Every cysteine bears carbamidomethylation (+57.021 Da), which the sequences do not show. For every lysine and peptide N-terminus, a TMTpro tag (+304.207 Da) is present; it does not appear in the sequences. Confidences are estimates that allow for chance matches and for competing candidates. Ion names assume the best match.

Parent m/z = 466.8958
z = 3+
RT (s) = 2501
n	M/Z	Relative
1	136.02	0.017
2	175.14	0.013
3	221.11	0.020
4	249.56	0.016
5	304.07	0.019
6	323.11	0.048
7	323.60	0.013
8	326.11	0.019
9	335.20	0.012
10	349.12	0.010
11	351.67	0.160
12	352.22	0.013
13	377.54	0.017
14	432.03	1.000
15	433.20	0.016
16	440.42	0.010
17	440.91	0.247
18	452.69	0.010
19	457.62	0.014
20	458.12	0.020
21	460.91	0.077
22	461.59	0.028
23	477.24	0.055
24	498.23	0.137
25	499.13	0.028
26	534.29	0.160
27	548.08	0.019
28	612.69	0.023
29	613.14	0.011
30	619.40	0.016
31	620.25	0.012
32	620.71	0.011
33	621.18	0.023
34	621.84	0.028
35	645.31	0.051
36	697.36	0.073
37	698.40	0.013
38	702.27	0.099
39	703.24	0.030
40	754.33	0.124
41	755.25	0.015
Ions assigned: 498.23 [y(4)] | 645.31 [y(5) +F] | 323.11 [y(5)²⁺] | 702.27 [y(6) +G] | 351.67 [y(6)²⁺] | 477.24 [b(2) +GN[Deamidated]] | 534.29 [b(3) +G] | 697.36 [b(4) +Y] | 754.33 [b(5) +G] | 612.69 [b(9)²⁺] | 460.91 [prec-H2O³⁺] | 499.13 [y(4) M+1] | 698.40 [b(4) M+1] | 703.24 [y(6) M+1] | 755.25 [b(5) M+1]
First choice: GN[Deamidated]GYGFGHER, 0.98
Mass error: +0.5 ppm
Matched intensity: 40%
Backbone bonds with an ion: 6 of 9
Measured neutral mass: 1397.666 Da

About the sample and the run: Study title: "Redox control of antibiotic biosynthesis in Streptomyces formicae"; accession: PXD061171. Species sampled: Streptomyces formicae. The sample: material: whole-cell biomass; medium: SFM agar; time: 5 days growth. Cleaved with trypsin. Mass spectrometer: Orbitrap Eclipse. Fragmentation method: CID. The fragment scans are low resolution (about ±0.5 m/z).